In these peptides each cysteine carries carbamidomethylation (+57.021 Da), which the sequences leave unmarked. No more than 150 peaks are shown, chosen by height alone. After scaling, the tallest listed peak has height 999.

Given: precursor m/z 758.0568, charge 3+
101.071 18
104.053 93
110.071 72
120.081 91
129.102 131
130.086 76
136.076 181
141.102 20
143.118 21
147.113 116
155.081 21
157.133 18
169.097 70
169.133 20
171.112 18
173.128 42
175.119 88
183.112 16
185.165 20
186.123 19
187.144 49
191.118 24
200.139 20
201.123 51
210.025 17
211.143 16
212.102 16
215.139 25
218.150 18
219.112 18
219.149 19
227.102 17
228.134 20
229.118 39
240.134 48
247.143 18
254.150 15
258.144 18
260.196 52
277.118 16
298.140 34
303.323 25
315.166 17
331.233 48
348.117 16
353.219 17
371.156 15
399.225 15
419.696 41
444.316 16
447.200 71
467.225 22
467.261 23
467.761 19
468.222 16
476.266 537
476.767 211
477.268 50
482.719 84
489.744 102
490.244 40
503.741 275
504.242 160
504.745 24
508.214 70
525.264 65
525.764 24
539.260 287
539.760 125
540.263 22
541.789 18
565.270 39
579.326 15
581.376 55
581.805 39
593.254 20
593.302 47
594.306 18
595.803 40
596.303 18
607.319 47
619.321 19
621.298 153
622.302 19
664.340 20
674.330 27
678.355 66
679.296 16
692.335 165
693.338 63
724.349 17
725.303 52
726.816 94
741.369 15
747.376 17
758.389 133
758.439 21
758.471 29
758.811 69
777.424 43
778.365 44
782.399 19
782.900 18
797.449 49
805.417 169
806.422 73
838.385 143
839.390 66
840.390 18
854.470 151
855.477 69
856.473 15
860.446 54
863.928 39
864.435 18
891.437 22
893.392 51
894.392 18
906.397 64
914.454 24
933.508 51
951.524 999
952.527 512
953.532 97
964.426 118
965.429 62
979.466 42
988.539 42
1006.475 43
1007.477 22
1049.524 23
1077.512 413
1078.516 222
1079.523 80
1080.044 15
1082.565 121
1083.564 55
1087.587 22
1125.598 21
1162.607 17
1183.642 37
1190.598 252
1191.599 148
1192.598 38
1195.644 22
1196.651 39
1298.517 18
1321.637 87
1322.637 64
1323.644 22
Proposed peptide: IN(+0.98)AVAHACPAALMPGSEHLALK (prob. 0.95)
Chemical formula: C99H162N28O29S2 | Monoisotopic mass: 2271.1504 Da | Error: -0.8 ppm | Backbone bonds with an ion: 18 of 21 | Observed mass: 2271.149 Da | Residues whose order the peaks leave open: A3-V4, A5-H6, S16-E17
Matched peaks: {"147.113": "y1", "260.196": "y2", "331.233": "y3", "444.316": "y4", "581.376": "y5", "797.449": "y7", "854.470": "y8", "951.524": "y9", "476.266": "y9++", "1082.565": "y10", "541.789": "y10++", "1195.644": "y11", "1080.044": "y21++", "229.118": "b2", "399.225": "b4", "607.319": "b6", "678.355": "b7", "838.385": "b8", "419.696": "b8++", "468.222": "b9++", "1006.475": "b10", "503.741": "b10++", "1077.512": "b11", "539.260": "b11++", "1190.598": "b12", "595.803": "b12++", "1321.637": "b13", "129.102": "y1-H2O", "130.086": "y1-NH3", "933.508": "y9-H2O", "467.261": "y9-H2O++", "201.123": "a2", "579.326": "a6", "1049.524": "a11", "1162.607": "a12", "141.102": "PA-CO internal", "143.118": "AV-CO internal", "155.081": "PG internal", "169.097": "PA internal", "171.112": "AV internal", "240.134": "PAA internal", "353.219": "PAAL internal", "371.156": "PGSE internal", "467.225": "SEHL internal", "508.214": "PGSEH internal", "621.298": "PGSEHL internal", "104.053": "M immonium", "110.071": "H immonium", "467.761": "y9-H2O++ isotope", "476.767": "y9++ isotope", "477.268": "y9++ 2nd isotope", "504.242": "b10++ isotope", "504.745": "b10++ 2nd isotope", "539.760": "b11++ isotope", "540.263": "b11++ 2nd isotope", "596.303": "b12++ isotope", "622.302": "PGSEHL internal isotope", "839.390": "b8 isotope", "840.390": "b8 2nd isotope", "855.477": "y8 isotope", "856.473": "y8 2nd isotope", "952.527": "y9 isotope", "953.532": "y9 2nd isotope", "1007.477": "b10 isotope", "1078.516": "b11 isotope", "1079.523": "b11 2nd isotope", "1083.564": "y10 isotope", "1191.599": "b12 isotope", "1192.598": "b12 2nd isotope", "1322.637": "b13 isotope", "1323.644": "b13 2nd isotope"}

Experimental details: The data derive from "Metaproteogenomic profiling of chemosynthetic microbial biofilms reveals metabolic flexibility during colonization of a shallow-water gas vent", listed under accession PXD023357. Proteolysis was carried out with trypsin.